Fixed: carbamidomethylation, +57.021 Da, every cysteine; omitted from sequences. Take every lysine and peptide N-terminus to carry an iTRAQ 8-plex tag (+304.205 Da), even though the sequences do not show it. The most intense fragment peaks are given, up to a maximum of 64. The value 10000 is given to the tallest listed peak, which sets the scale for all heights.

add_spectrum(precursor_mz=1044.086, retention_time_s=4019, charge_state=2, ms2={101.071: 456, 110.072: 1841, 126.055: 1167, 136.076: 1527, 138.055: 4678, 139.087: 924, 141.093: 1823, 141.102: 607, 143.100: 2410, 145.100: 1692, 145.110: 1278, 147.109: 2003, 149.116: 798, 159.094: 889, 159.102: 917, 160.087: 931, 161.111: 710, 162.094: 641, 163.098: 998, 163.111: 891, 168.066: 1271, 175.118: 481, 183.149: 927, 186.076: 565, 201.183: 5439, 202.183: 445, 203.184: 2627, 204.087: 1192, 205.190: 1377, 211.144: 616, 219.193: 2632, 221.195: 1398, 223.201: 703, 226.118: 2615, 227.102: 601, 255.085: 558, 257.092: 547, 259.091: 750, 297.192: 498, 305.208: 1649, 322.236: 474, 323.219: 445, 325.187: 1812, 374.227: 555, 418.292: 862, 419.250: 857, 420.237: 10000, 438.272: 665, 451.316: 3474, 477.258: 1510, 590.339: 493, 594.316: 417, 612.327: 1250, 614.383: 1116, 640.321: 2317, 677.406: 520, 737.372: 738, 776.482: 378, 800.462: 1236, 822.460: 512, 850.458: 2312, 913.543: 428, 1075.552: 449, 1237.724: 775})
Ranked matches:
1. N[+0.9840]GYPIPQVIWYK [high, 99%]
Modified residues: deamidation on N1 | Backbone bonds with an ion: 10 of 11 | Protein: Cell surface glycoprotein MUC18 (MCAM, P43121) | Protein's organism: Homo sapiens | Observed mass: 2086.157 Da
Ions assigned:
| m/z | ion |
|---|---|
| 101.071 | Imm-Q |
| 136.076 | Imm-Y |
| 159.094 | Imm-W |
| 325.187 | int. PQV |
| 420.237 | b1 |
| 438.272 | int. IPQV |
| 451.316 | y1 |
| 477.258 | b2 |
| 612.327 | a3 |
| 614.383 | y2 |
| 640.321 | b3 |
| 737.372 | b4 |
| 800.462 | y3 |
| 822.460 | a5 |
| 850.458 | b5 |
| 913.543 | y4 |
| 1075.552 | b7 |
| 1237.724 | y7 |

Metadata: This sample is of Homo sapiens origin. Sample details: material: uterosacral ligament connective tissue. Enzyme used for proteolysis: trypsin. The peptides were measured on Q Exactive.